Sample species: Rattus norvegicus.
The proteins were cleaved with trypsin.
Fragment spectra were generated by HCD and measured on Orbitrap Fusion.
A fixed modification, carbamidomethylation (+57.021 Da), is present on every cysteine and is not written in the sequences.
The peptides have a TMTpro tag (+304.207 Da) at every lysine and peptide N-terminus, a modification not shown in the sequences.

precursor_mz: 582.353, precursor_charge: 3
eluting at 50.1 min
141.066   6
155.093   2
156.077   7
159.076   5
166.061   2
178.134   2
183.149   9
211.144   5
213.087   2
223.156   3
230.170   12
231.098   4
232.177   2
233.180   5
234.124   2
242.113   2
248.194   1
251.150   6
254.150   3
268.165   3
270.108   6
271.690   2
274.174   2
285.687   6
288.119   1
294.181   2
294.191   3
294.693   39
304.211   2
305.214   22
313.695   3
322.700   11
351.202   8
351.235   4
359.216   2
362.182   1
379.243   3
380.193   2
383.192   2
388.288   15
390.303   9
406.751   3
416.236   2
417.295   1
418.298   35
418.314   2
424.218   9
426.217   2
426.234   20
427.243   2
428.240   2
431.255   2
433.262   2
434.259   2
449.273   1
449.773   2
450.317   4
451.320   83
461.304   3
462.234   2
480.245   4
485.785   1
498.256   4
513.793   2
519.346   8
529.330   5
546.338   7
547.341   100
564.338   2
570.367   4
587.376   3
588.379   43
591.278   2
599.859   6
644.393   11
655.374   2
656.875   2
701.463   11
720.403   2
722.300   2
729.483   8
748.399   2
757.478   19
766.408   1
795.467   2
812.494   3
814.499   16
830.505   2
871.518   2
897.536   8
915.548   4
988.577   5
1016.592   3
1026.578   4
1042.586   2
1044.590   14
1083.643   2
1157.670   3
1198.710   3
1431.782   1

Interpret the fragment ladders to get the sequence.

Precursor (3+) at m/z 582.353: neutral mass 1744.037 Da.

y ladder (C-terminus first), start = water + proton (19.018):
y1 451.320: +432.302 = K(+304.21)
y2 588.379: +137.059 = H
y3 701.463: +113.084 = L/I
y4 830.505: +129.042 = E
y6 988.577: +158.072 = a gap that fits A + S, or G + T (order open)
y8 1198.710: +210.133 = a gap that fits L/I + P (order open)
The last y ion falls 546.33 short of MH+, which corresponds to a gap that fits E + L/I, after taking off the terminal +304.21 (order open)

Series: b; read from: N-terminus; start: a proton (1.007):
b1 418.298: +417.291 = L/I with the terminal +304.21
b2 547.341: +129.043 = E
b3 644.393: +97.052 = P
b4 757.478: +113.085 = L/I
b5 814.499: +57.021 = G
b6 915.548: +101.049 = T
b7 1044.590: +129.042 = E
b8 1157.670: +113.080 = L/I
(MH+ - H2O) less the final b ion: 569.36 = a gap that fits H + K(+304.21) (order open)

The spectrum matches LEPLGTELHK, whose calculated mass is 1744.038 Da. The masses do not tell L from I, so that choice is not read from the ladders.

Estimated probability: 0.99
Fragment matches: internal GT-H2O = 141.066, internal GT = 159.076, internal PL-CO = 183.149, internal PL = 211.144, internal TE-H2O = 213.087, internal LH-CO = 223.156, internal TE = 231.098, internal LH = 251.150, internal PLG = 268.165, internal GTE-H2O = 270.108, internal GTE = 288.119, y2 2+ = 294.693, whole tag = 305.214, y3 2+ = 351.235, internal ELH-H2O = 362.182, internal ELH = 380.193, a1 = 390.303, y4-H2O 2+ = 406.751, b1 = 418.298, y1 = 451.320, y6-H2O 2+ = 485.785, internal PLGTE = 498.256, a2 = 519.346, b2-H2O = 529.330, b2 = 547.341, y2-H2O = 570.367, y2 = 588.379, y8 2+ = 599.859, b3 = 644.393, y9-H2O 2+ = 655.374, y3 = 701.463, a4 = 729.483, b4 = 757.478, y4-H2O = 812.494, b5 = 814.499, y4 = 830.505, b6-H2O = 897.536, b6 = 915.548, y6 = 988.577, a7 = 1016.592, b7-H2O = 1026.578, b7 = 1044.590, y7-H2O = 1083.643, b8 = 1157.670, y8 = 1198.710